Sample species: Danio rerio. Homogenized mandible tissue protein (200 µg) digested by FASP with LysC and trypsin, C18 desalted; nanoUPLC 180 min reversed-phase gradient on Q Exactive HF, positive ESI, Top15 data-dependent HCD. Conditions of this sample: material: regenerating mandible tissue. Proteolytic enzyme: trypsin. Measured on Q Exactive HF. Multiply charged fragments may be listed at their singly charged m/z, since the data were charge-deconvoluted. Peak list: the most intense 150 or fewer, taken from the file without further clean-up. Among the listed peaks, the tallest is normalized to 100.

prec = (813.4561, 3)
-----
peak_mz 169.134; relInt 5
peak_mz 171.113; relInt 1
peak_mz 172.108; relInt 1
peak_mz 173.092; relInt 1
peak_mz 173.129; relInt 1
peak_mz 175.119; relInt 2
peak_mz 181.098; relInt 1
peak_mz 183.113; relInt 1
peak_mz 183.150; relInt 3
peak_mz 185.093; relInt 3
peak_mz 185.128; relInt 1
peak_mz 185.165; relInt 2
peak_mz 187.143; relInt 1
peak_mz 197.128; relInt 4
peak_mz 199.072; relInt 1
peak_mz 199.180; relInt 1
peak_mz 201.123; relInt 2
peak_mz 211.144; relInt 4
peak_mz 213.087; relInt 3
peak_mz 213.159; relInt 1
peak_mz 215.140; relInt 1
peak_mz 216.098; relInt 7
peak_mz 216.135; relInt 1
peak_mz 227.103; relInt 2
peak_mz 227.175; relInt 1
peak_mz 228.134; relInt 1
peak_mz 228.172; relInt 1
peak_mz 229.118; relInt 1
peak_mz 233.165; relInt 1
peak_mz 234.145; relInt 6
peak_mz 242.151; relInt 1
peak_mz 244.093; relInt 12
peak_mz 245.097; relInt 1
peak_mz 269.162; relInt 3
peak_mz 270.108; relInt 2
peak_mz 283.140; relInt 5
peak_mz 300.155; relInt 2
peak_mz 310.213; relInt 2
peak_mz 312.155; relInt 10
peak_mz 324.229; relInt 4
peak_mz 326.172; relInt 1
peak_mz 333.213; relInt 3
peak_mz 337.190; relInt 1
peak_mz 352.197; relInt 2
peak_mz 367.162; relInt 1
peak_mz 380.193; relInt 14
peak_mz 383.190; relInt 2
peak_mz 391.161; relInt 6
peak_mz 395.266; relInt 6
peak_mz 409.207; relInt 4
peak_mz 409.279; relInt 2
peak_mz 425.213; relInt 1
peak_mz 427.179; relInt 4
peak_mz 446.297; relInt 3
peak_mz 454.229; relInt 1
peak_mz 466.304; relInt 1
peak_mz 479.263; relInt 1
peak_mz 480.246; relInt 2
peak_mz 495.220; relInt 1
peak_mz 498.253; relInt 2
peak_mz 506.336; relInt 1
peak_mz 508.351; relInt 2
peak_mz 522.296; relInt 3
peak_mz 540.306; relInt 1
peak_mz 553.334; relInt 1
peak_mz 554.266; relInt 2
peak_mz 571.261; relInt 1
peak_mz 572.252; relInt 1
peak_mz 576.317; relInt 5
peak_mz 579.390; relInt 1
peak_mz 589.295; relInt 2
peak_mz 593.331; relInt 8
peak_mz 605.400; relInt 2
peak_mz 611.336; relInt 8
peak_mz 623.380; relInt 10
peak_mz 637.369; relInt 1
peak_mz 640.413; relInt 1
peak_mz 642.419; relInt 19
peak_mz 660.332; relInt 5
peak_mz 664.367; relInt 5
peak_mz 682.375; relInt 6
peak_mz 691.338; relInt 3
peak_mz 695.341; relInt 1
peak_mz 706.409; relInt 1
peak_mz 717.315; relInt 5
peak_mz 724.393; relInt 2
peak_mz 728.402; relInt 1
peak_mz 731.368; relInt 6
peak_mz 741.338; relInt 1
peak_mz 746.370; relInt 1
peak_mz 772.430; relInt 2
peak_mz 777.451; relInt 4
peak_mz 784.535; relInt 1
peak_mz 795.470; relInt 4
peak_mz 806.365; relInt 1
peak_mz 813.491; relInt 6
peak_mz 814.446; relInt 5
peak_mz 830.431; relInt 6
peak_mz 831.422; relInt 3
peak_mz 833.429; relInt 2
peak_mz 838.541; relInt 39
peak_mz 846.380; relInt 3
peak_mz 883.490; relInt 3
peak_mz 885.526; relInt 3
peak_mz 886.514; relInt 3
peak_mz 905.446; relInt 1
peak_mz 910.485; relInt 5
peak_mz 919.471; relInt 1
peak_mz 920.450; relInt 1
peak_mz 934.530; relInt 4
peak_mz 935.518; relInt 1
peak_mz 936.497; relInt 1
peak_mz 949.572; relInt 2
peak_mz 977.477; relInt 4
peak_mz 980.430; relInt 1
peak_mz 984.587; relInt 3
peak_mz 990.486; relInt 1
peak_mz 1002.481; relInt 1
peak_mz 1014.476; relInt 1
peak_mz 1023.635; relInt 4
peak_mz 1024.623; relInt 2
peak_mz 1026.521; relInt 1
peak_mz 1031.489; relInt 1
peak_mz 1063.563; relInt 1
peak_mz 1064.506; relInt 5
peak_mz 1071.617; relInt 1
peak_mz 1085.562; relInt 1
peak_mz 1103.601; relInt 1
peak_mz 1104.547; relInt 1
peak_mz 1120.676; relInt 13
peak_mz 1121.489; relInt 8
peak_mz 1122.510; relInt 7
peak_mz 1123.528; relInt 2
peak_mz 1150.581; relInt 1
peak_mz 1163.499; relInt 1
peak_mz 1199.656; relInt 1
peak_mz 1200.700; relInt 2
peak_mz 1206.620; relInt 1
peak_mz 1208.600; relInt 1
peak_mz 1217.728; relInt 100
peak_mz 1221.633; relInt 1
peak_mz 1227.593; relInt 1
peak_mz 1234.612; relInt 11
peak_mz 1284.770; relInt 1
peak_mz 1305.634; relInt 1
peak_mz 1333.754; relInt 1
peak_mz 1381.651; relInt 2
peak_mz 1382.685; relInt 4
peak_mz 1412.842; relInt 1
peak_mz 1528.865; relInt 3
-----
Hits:
#1 ASEPLLALDPVDPPGQPVPVLVSK	secure, 99%
PTMs: none; Precursor error: -0.1 ppm; Intensity explained: 63%; Bonds covered: 13 of 23; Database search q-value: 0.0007; Taxon: Danio rerio; Order taken from the database: A1-L5, P10-D12, G15-Q16, P17-V18, P19-V20, S23-K24
Fragment ions:
ion	m/z
y2	234.145
y3	333.213
y4	446.297
y6	642.419
y8	838.541
y10	1023.635
y11	1120.676
y12	1217.728
y15	1528.865
b5	498.253
b6	611.336
b7	682.375
b8	795.470
b9	910.485
b12	1221.633
y2-H2O	216.135
y4-NH3²⁺	215.140
y9-NH3	949.572
y12-NH3	1200.700
b3-H2O	270.108
b4-H2O	367.162
b5-H2O	480.246
b6-H2O	593.331
b7-H2O	664.367
b8-H2O	777.451
internal-PV-CO	169.134
internal-PL-CO	183.150
internal-DP-CO	185.093
internal-LA	185.128
internal-VL-CO	185.165
internal-PV	197.128
internal-LL-CO	199.180
internal-LD-CO	201.123
internal-PL	211.144
internal-DP	213.087
internal-VL	213.159
internal-EP	227.103
internal-LL	227.175
internal-LD	229.118
internal-PGQ	283.140
internal-ALD	300.155
internal-PVL	310.213
internal-DPV	312.155
internal-PLL	324.229
internal-LDP	326.172
internal-PPGQ	380.193
internal-PLLA	395.266
internal-PVDP	409.207
internal-VPVL	409.279
internal-DPVD	427.179
internal-PGQPV	479.263
internal-PVPVL	506.336
internal-PLLAL	508.351
internal-PPGQPV	576.317
internal-PVPVLV	605.400
internal-PLLALD	623.380